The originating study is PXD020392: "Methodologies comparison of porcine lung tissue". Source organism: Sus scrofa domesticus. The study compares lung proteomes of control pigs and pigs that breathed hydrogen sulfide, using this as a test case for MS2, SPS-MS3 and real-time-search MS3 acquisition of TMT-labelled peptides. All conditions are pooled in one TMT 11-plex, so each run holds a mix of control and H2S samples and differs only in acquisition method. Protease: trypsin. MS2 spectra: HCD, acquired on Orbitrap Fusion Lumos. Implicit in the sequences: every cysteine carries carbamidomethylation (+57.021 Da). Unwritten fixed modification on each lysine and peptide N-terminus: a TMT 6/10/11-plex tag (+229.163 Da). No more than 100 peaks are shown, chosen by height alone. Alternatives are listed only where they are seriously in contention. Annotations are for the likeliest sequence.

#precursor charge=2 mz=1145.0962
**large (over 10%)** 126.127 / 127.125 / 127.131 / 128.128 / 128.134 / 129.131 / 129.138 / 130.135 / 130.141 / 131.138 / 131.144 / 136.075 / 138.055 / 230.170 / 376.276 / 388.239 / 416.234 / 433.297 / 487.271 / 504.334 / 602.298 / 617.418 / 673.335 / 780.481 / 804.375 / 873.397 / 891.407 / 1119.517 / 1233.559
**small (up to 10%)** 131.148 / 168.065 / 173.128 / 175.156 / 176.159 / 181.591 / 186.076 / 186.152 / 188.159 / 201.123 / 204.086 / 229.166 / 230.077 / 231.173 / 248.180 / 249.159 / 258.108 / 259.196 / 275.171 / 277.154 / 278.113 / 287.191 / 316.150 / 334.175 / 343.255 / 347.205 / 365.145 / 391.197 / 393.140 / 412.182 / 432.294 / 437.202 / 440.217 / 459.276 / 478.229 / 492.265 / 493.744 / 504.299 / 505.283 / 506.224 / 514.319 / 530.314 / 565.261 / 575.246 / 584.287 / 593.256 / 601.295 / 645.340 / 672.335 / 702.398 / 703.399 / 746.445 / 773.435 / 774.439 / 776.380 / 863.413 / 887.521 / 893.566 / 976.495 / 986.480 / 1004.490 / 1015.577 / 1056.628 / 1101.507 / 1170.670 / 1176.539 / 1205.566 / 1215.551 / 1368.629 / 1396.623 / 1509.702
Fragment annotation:
- 376.276: y1
- 433.297: y2
- 504.334: y3
- 617.418: y4
- 780.481: y5
- 893.566: y6
- 1056.628: y7
- 1170.670: y9
- 287.191: b1
- 416.234: b2
- 487.271: b3
- 602.298: b4
- 673.335: b5
- 804.375: b6
- 891.407: b7
- 1004.490: b8
- 1119.517: b9
- 1176.539: b10
- 1233.559: b11
- 1396.623: b12
- 1509.702: b13
- 584.287: b4-18
- 873.397: b7-18
- 986.480: b8-18
- 1101.507: b9-18
- 1215.551: b11-18
- 259.196: a1
- 388.239: a2
- 459.276: a3
- 645.340: a5
- 776.380: a6
- 863.413: a7
- 976.495: a8
- 1205.566: a11
- 1368.629: a12
- 173.128: internal-SL-28
- 201.123: internal-SL
- 230.077: internal-DGG
- 249.159: internal-YI-28
- 258.108: internal-ADA
- 277.154: internal-YI
- 278.113: internal-GGY
- 316.150: internal-SLD
- 334.175: internal-GYI
- 391.197: internal-GGYI
- 393.140: internal-DGGY
- 440.217: internal-YIY
- 136.075: imm. Y
- 230.170: tag ion
- 126.127: tag reporter
- 127.125: tag reporter
- 127.131: tag reporter
- 128.128: tag reporter
- 128.134: tag reporter
- 129.131: tag reporter
- 129.138: tag reporter
- 130.135: tag reporter
- 130.141: tag reporter
- 131.138: tag reporter
- 131.144: tag reporter
- 131.148: tag reporter
- 231.173: tag ion isotope
Candidates: {"GEADAMSLDGGYIYIAGK": "tentative", "GEADAMSLDGGYLYIAGK": "tentative"}
Neutral mass: 2288.178 Da